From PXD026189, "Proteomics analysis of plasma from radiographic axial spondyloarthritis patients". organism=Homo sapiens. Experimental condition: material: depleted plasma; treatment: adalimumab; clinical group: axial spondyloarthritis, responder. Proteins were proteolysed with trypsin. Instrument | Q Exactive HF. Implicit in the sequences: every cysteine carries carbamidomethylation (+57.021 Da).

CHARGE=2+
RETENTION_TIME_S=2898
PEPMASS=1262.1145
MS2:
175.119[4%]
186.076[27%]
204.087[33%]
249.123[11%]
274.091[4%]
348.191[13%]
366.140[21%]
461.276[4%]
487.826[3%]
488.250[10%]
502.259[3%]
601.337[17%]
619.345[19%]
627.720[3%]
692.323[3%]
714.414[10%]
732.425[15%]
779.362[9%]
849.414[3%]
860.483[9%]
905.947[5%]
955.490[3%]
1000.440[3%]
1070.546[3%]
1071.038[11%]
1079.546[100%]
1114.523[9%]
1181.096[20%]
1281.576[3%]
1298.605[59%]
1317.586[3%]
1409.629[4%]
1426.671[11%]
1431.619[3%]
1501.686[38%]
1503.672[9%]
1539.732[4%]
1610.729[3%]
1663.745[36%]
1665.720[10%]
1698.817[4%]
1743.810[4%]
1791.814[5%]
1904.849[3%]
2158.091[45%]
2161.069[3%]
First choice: TFVLSALQPSPTHSSSNTQR with O-linked sugar of composition HexNAc1Hex1 (+365.132 Da); the site is not settled - 90%
Precursor neutral mass: 2522.214 Da
Marked peaks: 175.119 -> y1+, 186.076 -> ox HexNAc-H2O, 204.087 -> ox HexNAc, 249.123 -> b2+, 348.191 -> b3+, 366.140 -> ox HexHexNAc, 461.276 -> b4+, 601.337 -> b6-H2O+, 619.345 -> b6+, 692.323 -> y6+, 714.414 -> b7-H2O+, 732.425 -> b7+, 779.362 -> y7+, 849.414 -> y16++, 860.483 -> b8+, 905.947 -> y17++, 955.490 -> y18++, 1000.440 -> y9-NH3+, 1079.546 -> Y0++, 1114.523 -> y10+, 1181.096 -> Y1++, 1281.576 -> y12-NH3+, 1298.605 -> y12+, 1409.629 -> y13-NH3+, 1426.671 -> y13+, 1539.732 -> y14+, 2158.091 -> Y0+